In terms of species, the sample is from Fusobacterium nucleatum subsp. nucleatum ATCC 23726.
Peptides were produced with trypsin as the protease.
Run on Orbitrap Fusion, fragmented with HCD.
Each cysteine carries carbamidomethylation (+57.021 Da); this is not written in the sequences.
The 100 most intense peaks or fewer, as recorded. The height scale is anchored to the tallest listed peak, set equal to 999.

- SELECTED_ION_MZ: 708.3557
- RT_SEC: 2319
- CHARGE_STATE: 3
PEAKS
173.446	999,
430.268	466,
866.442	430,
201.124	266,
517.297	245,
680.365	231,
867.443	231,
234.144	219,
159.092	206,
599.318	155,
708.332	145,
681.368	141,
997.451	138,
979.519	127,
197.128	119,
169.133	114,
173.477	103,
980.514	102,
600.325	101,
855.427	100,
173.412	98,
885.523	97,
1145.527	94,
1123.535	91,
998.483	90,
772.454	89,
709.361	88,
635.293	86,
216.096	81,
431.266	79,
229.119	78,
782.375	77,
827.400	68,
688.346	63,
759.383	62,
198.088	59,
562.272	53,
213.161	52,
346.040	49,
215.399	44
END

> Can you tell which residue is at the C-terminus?
Lysine [K].

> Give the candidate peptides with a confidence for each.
{"DLKDYFSQFIWYSPVSK": "very strong, 99%"}

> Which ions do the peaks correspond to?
[(234.14, "y2"), (430.27, "y4"), (517.30, "y5"), (680.37, "y6"), (866.44, "y7"), (979.52, "y8"), (229.12, "b2"), (635.29, "b5"), (782.38, "b6"), (997.45, "b8"), (201.12, "a2"), (169.13, "internal PV-CO"), (197.13, "internal PV"), (198.09, "internal SQ-H2O"), (216.10, "internal SQ"), (159.09, "imm W"), (681.37, "y6+i"), (867.44, "y7+i"), (980.51, "y8+i")]